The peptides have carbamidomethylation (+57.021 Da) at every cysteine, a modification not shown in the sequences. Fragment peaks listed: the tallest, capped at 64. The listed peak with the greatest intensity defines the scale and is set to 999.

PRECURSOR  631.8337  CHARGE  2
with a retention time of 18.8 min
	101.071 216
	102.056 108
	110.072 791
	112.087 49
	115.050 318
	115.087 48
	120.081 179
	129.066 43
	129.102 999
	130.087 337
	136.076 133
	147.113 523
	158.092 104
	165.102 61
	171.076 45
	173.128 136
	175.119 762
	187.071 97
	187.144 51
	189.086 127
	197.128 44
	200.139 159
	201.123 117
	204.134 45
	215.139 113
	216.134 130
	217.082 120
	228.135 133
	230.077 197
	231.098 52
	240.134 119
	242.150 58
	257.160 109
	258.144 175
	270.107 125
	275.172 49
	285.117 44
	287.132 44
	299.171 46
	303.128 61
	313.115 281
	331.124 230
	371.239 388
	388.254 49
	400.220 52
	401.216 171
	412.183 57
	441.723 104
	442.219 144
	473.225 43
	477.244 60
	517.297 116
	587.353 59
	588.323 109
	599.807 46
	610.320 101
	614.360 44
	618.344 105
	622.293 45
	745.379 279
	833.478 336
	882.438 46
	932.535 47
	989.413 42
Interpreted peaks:
147.113 → y1 +K
275.172 → y2 +Q
388.254 → y3 +L
517.297 → y4 +E
618.344 → y5 +T
833.478 → y7 +SK
932.535 → y8 +V
115.050 → b1 +[Carbamyl]-A
230.077 → b2 +D
331.124 → b3 +T
129.102 → y1-H2O
130.087 → y1-NH3
257.160 → y2-H2O
258.144 → y2-NH3
313.115 → b3-H2O
412.183 → b4-H2O
303.128 → a3
101.071 → Imm-Q
102.056 → Imm-E
Interpretation: [Carbamyl]-ADTVSKTELQK
ID confidence: 0.99
Mods: carbamylation on the N-terminus
Chemical formula: C52H91N15O21
Precursor error: +1.1 ppm
Matched intensity: 43%
Backbone bonds with an ion: 9 of 10
Taxon: Homo sapiens
Order taken from the database: S5-K6

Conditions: Taxon: Homo sapiens. Experimental condition: material: lung tissue; clinical group: adjacent non-tumor lung; method: label-free LC-MS/MS, Q Exactive, basic reversed-phase fractionation; fraction: bRPLC fraction 12. Digestion enzyme: trypsin. These are HCD spectra.